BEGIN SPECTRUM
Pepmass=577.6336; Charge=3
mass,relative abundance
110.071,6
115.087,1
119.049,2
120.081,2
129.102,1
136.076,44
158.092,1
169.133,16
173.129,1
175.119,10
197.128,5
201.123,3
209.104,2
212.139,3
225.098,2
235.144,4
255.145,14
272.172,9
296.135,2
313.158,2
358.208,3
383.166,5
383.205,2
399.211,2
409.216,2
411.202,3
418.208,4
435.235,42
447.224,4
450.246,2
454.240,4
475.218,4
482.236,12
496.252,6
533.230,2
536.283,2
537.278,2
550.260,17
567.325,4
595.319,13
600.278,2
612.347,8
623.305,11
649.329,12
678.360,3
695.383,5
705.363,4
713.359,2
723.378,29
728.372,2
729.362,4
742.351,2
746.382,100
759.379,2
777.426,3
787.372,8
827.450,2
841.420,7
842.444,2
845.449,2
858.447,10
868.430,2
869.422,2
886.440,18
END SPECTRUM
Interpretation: VSSHALQYVPVDYPR (near certain, 99%)
Formula: C79H119N21O23
Mass error: +0.1 ppm
Share of listed intensity explained: 84%
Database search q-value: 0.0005
Protein match: Tripeptidyl-peptidase 2 (LOC118270623, A0A9R0DX03)
Position in protein: 1067-1081
Measured neutral mass: 1729.879 Da
Order not shown by the fragments: V1-H4
Matched peaks: H immonium (110.071) | Y immonium (136.076) | y1-NH3 (158.092) | int. VP-CO (169.133) | y1 (175.119) | int. VP (197.128) | int. HA (209.104) | int. SH (225.098) | y2-NH3 (255.145) | y2 (272.172) | int. SHA (296.135) | int. SSHA (383.166) | a4 (383.205) | int. SHAL (409.216) | b4 (411.202) | y3-NH3 (418.208) | y3 (435.235) | int. HALQ (450.246) | a5 (454.240) | int. PVDY (475.218) | b5 (482.236) | y8-NH3(2+) (496.252) | y4-NH3 (533.230) | y4 (550.260) | a6 (567.325) | b6 (595.319) | y5 (649.329) | a7 (695.383) | b7-H2O (705.363) | b7 (723.378) | y6-H2O (728.372) | y6-NH3 (729.362) | y6 (746.382) | y7 (845.449) | a8 (858.447) | b8-H2O (868.430) | b8-NH3 (869.422) | b8 (886.440)

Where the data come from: Species in the dataset: Spodoptera frugiperda and Trichoplusia ni. Experimental condition: strain: Sf21; material: cells; extract: tryptic peptides, high pH reversed-phase prefractionated; method: MaxQuant Andromeda peak list, HCD FTMS. The proteins underwent trypsin digestion. Multiply charged fragments may be listed at their singly charged m/z, since the data were charge-deconvoluted.